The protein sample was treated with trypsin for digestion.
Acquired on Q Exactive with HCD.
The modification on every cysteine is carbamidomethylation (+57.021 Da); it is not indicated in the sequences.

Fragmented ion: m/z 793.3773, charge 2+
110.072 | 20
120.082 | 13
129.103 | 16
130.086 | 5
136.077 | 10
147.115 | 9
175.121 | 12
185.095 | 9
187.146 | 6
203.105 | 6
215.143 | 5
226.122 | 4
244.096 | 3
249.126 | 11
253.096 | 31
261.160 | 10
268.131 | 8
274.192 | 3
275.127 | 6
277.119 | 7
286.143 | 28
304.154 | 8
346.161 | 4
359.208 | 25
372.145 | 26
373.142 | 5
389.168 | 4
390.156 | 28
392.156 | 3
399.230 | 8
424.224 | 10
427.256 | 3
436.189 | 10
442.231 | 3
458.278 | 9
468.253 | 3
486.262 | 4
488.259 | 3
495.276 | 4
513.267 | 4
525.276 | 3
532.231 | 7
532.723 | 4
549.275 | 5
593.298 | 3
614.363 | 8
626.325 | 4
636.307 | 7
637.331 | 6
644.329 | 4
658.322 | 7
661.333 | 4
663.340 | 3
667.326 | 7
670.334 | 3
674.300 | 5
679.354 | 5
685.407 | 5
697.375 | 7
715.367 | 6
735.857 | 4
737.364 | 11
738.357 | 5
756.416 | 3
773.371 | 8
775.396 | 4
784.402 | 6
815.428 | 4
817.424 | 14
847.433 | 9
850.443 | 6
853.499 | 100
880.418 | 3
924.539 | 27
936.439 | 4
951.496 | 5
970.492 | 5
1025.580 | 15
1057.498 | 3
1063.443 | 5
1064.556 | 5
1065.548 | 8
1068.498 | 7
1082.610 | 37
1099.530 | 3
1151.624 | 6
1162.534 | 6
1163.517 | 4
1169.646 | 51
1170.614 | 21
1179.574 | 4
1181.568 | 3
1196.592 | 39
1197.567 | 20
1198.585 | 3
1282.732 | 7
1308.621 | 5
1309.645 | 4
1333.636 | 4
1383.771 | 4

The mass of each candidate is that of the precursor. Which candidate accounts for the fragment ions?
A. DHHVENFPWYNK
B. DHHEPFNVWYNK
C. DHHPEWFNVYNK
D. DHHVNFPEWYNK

Choice C, DHHPEWFNVYNK.

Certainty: 99%
Assignments:
1196.592	y9
253.096	b2
390.156	b3
372.145	b3-H2O
110.072	immonium H
129.103	y1-H2O
120.082	immonium F
261.160	y2
136.077	immonium Y
424.224	y3
147.115	y1
773.371	int(PEWFNV)
532.231	b8²⁺
667.326	y10²⁺
658.322	y10-H2O²⁺
1162.534	b9
637.331	y5
784.402	y6
130.086	y1-NH3
970.492	y7
1063.443	b8
674.300	int(PEWFN)
1333.636	y10
735.857	y11²⁺
1179.574	y9-NH3
1099.530	y8